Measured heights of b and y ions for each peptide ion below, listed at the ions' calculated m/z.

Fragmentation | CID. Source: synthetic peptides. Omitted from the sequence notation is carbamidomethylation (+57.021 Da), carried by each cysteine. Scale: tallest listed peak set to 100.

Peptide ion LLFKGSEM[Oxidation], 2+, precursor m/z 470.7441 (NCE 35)
	166.053/3% y1+
	227.175/31% b2+
	357.660/2% y6++
	374.244/3% b3+
	382.128/1% y3+
	414.202/2% y7++
	439.149/8% y4+
	502.339/3% b4+
	567.244/7% y5+
	646.392/1% b6+
	714.313/100% y6+
	775.435/8% b7+
	827.397/4% y7+

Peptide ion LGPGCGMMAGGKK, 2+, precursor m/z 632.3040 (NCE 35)
	332.229/2% y3+
	389.251/3% y4+
	460.288/5% y5+
	470.214/3% y9++
	485.218/4% b5+
	498.725/3% y10++
	542.239/1% b6+
	547.251/100% y11++
	559.251/3% b12++
	575.762/48% y12++
	591.328/6% y6+
	673.280/1% b7+
	722.369/3% y7+
	779.390/13% y8+
	804.320/2% b8+
	875.357/2% b9+
	932.379/1% b10+
	939.421/7% y9+
	989.400/1% b11+
	996.442/4% y10+
	1093.495/2% y11+
	1117.495/8% b12+

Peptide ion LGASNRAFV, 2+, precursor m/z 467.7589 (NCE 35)
	171.113/14% b2+
	242.150/8% b3+
	265.155/28% y2+
	329.182/3% b4+
	336.192/7% y3+
	382.706/16% y7++
	409.219/100% b8++
	411.217/5% y8++
	492.293/3% y4+
	599.326/14% b6+
	606.336/16% y5+
	670.363/41% b7+
	693.368/32% y6+
	764.405/26% y7+
	817.432/23% b8+
	821.426/23% y8+

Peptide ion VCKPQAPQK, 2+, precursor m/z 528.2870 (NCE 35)
	243.131/13% b4++
	260.106/26% b2+
	342.679/1% b6++
	372.224/11% y3+
	388.201/3% b3+
	398.737/16% y7++
	443.261/5% y4+
	455.234/2% b8++
	478.753/28% y8++
	485.254/2% b4+
	571.320/2% y5+
	613.313/2% b5+
	668.373/100% y6+
	684.350/8% b6+
	796.468/39% y7+
	909.461/5% b8+

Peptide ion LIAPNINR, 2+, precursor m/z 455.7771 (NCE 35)
	175.119/1% y1+
	227.175/50% b2+
	289.162/2% y2+
	298.213/30% b3+
	307.174/12% y5++
	342.693/55% y6++
	399.235/2% y7++
	402.246/1% y3+
	516.289/2% y4+
	613.342/71% y5+
	684.379/100% y6+
	797.463/2% y7+

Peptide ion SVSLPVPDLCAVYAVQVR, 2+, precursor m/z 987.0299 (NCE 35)
	387.224/2% b4+
	402.246/9% y3+
	484.277/1% b5+
	501.314/6% y4+
	572.352/9% y5+
	583.345/8% b6+
	695.861/23% y12++
	735.415/23% y6+
	793.922/80% y14++
	795.425/19% b8+
	834.483/6% y7+
	850.464/24% y15++
	893.980/13% y16++
	905.520/8% y8+
	908.509/2% b9+
	1065.551/13% y9+
	1068.539/1% b10+
	1178.635/6% y10+
	1238.645/4% b12+
	1293.662/2% y11+
	1390.715/100% y12+
	1401.708/1% b13+
	1489.783/3% y13+
	1571.814/2% b15+
	1586.836/39% y14+

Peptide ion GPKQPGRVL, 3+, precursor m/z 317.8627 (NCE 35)
	132.102/2% y1+
	155.081/4% b2+
	206.121/11% b4++
	254.648/2% b5++
	271.176/100% y5++
	283.176/16% b3+
	361.209/1% b7++
	387.271/5% y3+
	399.253/9% y7++
	411.235/47% b4+
	444.293/12% y4+
	447.780/1% y8++
	541.346/16% y5+

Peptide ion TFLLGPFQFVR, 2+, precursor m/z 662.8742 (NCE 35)
	249.123/21% b2+
	274.187/2% y2+
	362.207/45% b3+
	397.221/1% y6++
	421.256/6% y3+
	425.732/3% y7++
	475.292/26% b4+
	482.274/7% y8++
	532.313/16% b5+
	538.816/49% y9++
	549.314/4% y4+
	612.350/3% y10++
	629.366/1% b6+
	696.383/2% y5+
	776.434/2% b7+
	793.436/42% y6+
	850.457/100% y7+
	904.493/3% b8+
	963.541/31% y8+
	1051.561/2% b9+
	1076.625/11% y9+
	1150.630/5% b10+

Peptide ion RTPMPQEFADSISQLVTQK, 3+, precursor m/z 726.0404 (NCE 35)
	258.156/1% b2+
	275.171/2% y2+
	292.155/2% b5++
	294.689/1% y5++
	355.209/1% b3+
	358.719/1% y6++
	376.219/41% y3+
	475.287/21% y4+
	494.239/3% b8++
	529.758/6% b9++
	583.302/2% b5+
	587.271/2% b10++
	588.372/8% y5+
	595.325/2% y11++
	630.788/7% b11++
	668.859/8% y12++
	687.330/15% b12++
	711.361/4% b6+
	716.430/10% y6+
	794.875/8% b14++
	797.410/1% y14++
	803.462/19% y7+
	840.403/2% b7+
	845.936/3% y15++
	851.417/35% b15++
	900.951/100% b16++
	911.456/1% y16++
	916.546/4% y8+
	951.475/10% b17++
	959.983/1% y17++
	987.472/1% b8+
	1003.578/3% y9+
	1010.506/2% y18++
	1015.504/12% b18++
	1118.605/3% y10+
	1173.536/2% b10+
	1189.642/1% y11+

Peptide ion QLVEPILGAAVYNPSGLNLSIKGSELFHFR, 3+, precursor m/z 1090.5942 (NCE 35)
	459.246/3% y3+
	468.240/1% y7++
	470.261/3% b4+
	496.751/1% y8++
	606.315/3% y4+
	617.341/2% y10++
	660.857/4% y11++
	680.398/3% b6+
	717.399/3% y12++
	719.399/4% y5+
	774.420/3% y13++
	793.482/7% b7+
	830.962/3% y14++
	848.441/4% y6+
	850.503/5% b8+
	859.473/3% y15++
	902.989/4% y16++
	921.540/6% b9+
	935.473/14% y7+
	951.515/9% y17++
	992.495/17% y8+
	1008.537/23% y18++
	1120.590/6% y9+
	1139.603/24% y20++
	1168.155/6% b23++
	1175.121/16% y21++
	1210.640/20% y22++
	1211.671/10% b24++
	1233.674/2% y10+
	1239.150/75% y23++
	1254.709/5% b12+
	1295.693/37% y24++
	1320.706/4% y11+
	1332.734/5% b26++
	1352.234/14% y25++
	1368.752/2% b13+
	1400.761/100% y26++
	1406.268/3% b27++
	1433.790/4% y12+
	1465.805/31% b14+
	1474.798/2% b28++
	1514.816/21% y28++
	1547.833/3% y13+
	1548.332/3% b29++
	1552.837/1% b15+
	1571.358/3% y29++
	1609.858/2% b16+